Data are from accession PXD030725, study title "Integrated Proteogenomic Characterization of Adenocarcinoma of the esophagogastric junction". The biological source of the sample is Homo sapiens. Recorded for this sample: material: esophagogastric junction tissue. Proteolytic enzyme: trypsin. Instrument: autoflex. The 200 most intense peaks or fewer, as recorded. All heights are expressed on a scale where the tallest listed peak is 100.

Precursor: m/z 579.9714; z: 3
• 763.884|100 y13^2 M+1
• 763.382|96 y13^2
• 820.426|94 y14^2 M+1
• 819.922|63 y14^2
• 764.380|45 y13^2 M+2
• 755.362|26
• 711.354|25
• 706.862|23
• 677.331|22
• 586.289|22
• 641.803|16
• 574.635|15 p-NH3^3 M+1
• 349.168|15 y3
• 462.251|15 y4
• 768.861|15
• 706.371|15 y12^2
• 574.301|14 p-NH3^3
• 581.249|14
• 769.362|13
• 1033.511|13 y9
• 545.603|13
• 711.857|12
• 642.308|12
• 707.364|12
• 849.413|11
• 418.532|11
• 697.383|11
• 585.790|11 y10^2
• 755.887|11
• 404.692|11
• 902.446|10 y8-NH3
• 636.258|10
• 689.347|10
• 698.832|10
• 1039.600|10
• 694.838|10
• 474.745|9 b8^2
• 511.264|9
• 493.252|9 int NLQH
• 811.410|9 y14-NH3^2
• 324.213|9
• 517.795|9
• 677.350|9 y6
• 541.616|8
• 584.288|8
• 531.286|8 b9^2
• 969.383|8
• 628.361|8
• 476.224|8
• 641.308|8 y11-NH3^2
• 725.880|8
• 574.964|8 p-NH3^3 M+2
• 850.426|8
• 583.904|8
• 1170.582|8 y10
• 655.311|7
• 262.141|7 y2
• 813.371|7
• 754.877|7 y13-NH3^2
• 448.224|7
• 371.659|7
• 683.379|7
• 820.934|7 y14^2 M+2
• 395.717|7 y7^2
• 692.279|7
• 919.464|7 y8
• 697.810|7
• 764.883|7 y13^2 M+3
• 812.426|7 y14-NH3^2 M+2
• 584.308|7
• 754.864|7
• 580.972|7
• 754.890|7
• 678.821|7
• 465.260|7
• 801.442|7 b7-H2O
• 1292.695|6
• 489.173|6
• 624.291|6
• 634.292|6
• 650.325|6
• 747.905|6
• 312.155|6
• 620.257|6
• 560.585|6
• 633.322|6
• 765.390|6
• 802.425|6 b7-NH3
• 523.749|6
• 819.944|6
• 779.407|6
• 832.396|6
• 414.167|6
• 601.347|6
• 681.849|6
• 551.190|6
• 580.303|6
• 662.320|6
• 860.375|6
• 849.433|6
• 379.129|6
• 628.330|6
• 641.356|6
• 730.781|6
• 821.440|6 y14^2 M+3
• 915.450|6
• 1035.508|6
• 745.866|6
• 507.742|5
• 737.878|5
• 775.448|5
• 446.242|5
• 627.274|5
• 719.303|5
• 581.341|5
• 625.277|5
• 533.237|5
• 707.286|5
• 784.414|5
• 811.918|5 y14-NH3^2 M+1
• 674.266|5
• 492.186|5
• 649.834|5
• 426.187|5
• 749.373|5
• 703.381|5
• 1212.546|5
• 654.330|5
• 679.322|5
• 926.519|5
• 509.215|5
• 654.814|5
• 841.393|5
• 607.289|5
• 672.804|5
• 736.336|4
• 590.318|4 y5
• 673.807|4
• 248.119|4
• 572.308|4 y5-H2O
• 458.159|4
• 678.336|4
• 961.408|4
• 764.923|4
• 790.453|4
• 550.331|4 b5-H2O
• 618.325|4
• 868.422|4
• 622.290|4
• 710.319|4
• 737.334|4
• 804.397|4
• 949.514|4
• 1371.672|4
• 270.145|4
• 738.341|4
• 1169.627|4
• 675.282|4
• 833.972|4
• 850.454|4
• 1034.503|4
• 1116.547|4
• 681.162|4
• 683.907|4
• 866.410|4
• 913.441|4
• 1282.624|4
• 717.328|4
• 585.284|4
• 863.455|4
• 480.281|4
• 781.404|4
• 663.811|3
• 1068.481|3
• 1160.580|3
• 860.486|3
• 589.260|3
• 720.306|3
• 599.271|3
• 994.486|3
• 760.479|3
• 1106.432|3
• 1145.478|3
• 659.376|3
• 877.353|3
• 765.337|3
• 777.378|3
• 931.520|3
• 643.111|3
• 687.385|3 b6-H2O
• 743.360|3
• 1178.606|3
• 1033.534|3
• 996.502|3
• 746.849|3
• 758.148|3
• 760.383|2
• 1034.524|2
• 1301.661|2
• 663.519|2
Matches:
1. VLNLQHNELSQLSDK - 99%
Modifications: none
Formula: C74H124N22O26
Calculated mass: 1736.9057 Da
Precursor error: -7.7 ppm
Share of listed intensity explained: 39%
Bond coverage: 12 of 14
Source protein: Toll-like receptor 3 (TLR3, O15455)
Neutral mass: 1736.892 Da
Order not shown by the fragments: L4-Q5, D14-K15